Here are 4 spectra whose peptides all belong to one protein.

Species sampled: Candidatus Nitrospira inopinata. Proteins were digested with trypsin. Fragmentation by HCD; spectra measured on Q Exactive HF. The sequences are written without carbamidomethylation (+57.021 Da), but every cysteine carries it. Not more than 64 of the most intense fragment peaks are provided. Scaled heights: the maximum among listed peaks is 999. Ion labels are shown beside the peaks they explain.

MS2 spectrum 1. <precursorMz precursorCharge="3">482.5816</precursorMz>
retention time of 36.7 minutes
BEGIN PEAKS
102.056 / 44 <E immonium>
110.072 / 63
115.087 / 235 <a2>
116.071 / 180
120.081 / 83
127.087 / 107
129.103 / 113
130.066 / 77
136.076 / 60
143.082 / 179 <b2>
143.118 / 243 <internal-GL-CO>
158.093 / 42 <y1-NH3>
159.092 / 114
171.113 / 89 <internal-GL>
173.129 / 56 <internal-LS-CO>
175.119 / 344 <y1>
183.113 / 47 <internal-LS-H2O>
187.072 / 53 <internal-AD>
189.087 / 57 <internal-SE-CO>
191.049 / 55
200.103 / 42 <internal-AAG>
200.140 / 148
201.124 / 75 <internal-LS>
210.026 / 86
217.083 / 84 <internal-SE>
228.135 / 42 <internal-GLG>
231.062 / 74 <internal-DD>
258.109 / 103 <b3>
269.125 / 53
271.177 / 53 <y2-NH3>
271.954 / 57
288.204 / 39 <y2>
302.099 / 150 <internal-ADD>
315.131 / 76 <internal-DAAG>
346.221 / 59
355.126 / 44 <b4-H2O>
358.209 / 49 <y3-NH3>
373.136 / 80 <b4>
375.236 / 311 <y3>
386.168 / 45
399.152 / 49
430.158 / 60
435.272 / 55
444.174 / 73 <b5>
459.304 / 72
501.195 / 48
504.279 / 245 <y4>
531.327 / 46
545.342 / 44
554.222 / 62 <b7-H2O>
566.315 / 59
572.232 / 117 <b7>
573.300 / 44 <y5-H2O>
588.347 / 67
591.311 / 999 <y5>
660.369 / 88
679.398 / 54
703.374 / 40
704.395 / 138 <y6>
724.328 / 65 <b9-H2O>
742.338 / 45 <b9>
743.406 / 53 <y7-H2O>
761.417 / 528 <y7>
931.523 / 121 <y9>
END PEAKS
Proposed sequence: AADDAAGLGLSESLR
Conf.: confident, 99%

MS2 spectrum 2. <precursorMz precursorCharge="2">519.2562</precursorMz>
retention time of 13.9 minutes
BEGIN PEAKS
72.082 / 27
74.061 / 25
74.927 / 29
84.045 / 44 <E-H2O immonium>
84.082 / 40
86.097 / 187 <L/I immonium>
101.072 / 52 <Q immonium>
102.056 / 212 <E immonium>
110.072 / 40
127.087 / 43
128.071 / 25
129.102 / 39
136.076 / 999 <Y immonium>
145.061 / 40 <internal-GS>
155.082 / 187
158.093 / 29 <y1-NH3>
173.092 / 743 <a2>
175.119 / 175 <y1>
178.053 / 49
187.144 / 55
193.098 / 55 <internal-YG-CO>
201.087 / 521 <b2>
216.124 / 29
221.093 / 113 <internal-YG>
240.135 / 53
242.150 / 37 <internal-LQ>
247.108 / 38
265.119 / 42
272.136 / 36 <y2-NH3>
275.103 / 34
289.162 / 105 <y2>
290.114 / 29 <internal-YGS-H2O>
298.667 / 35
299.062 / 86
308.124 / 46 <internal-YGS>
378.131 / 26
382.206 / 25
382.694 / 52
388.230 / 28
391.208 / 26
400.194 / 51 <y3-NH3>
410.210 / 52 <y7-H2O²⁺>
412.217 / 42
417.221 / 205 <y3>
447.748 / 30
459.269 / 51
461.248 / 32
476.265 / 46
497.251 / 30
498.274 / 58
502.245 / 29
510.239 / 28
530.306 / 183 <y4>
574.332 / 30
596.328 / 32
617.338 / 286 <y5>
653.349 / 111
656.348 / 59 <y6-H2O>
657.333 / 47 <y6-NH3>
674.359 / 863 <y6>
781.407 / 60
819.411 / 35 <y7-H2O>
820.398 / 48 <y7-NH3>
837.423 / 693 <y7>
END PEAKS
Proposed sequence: AEYGSLQNR
Conf.: confident, 99%

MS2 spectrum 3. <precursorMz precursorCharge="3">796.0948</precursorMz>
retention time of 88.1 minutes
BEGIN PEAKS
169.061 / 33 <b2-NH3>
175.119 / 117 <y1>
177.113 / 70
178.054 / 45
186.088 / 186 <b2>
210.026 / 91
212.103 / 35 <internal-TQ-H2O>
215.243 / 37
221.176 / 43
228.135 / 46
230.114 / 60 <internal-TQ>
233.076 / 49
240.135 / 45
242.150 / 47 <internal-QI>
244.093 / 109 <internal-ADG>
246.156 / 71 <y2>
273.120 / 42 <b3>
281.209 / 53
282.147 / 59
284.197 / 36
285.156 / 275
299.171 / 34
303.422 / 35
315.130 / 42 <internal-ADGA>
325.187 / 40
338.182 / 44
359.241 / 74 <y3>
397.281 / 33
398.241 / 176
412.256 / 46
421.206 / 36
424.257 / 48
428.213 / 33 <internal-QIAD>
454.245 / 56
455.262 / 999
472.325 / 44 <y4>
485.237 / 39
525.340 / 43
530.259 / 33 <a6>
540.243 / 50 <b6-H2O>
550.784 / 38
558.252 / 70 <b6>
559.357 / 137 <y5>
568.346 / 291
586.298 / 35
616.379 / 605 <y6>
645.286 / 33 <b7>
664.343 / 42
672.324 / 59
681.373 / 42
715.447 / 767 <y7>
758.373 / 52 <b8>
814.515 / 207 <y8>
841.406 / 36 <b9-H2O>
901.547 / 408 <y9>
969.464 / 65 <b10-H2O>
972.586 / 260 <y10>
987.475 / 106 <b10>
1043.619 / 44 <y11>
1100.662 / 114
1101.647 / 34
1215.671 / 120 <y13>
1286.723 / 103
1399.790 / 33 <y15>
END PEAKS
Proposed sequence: NASDGISLTQIADGAASVVGSLLAR
Conf.: confident, 99%

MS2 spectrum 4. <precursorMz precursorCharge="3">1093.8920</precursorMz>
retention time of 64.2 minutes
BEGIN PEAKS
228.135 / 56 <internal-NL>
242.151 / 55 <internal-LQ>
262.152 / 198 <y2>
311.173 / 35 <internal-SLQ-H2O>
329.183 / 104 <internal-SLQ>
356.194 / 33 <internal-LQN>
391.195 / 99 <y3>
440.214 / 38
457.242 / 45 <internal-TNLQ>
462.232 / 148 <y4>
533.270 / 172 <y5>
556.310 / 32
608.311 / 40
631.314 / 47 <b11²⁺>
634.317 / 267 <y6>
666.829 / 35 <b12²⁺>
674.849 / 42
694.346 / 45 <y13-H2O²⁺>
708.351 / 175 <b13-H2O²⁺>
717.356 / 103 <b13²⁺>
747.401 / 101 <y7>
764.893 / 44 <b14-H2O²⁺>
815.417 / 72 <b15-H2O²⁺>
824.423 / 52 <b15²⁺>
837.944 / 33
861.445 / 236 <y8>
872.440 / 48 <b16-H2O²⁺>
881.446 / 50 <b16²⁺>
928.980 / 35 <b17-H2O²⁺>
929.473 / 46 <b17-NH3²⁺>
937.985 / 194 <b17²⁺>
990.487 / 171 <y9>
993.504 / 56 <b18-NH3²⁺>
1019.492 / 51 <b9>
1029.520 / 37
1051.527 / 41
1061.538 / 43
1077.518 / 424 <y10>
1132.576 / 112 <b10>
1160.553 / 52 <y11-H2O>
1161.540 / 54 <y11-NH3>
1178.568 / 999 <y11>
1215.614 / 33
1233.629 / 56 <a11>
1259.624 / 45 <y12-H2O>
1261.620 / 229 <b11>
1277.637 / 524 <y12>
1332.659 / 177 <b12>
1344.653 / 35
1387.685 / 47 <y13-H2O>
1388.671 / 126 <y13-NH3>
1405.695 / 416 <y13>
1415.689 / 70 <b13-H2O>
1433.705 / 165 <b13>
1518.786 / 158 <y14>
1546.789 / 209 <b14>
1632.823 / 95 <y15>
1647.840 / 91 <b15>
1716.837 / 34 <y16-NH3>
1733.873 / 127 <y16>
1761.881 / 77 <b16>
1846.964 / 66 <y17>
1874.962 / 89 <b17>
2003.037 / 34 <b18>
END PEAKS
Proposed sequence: AEYGSLQNRLEATITNLQVTSENLTAAESR
Conf.: confident, 99%

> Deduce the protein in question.
Flagellin (hag, A0A0S4KVJ2).

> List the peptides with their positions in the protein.
AADDAAGLGLSESLR (41-55), NASDGISLTQIADGAASVVGSLLAR (67-91), AEYGSLQNR (203-211), AEYGSLQNRLEATITNLQVTSENLTAAESR (203-232).

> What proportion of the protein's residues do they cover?
70 of the 275 residues, or 25%.